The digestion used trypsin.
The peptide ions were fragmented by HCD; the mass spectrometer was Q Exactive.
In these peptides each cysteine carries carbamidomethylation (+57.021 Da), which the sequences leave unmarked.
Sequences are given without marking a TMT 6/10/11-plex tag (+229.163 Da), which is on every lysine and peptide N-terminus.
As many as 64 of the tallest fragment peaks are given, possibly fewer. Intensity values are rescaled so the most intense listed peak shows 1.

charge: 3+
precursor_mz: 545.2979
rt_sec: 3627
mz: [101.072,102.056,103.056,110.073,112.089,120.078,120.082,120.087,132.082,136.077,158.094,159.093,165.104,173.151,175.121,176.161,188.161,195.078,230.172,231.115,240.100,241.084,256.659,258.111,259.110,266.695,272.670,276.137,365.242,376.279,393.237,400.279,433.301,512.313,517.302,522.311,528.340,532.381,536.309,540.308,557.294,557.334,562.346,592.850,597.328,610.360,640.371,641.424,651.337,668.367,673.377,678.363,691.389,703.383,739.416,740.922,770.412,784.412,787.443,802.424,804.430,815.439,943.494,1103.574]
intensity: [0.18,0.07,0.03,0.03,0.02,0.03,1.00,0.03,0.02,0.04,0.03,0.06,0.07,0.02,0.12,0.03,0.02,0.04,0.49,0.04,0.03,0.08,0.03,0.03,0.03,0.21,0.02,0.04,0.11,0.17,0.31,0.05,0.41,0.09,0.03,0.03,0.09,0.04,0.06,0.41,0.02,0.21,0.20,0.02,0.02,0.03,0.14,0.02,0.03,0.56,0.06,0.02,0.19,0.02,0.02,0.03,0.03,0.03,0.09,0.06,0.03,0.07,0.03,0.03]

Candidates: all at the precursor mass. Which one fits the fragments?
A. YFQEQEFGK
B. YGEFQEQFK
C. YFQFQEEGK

The answer is C, YFQFQEEGK.

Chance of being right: 0.99
Explained peaks: 376.279 -> y1, 433.301 -> y2, 562.346 -> y3, 691.389 -> y4, 393.237 -> b1, 540.308 -> b2, 668.367 -> b3, 815.439 -> b4, 943.494 -> b5, 272.670 -> y3-H2O++, 673.377 -> y4-H2O, 802.424 -> y5-NH3, 651.337 -> b3-NH3, 365.242 -> a1, 512.313 -> a2, 640.371 -> a3, 787.443 -> a4, 240.100 -> internal-QE-H2O, 258.111 -> internal-QE, 276.137 -> internal-FQ, 101.072 -> Q immonium, 102.056 -> E immonium, 120.082 -> F immonium, 136.077 -> Y immonium, 230.172 -> intact tag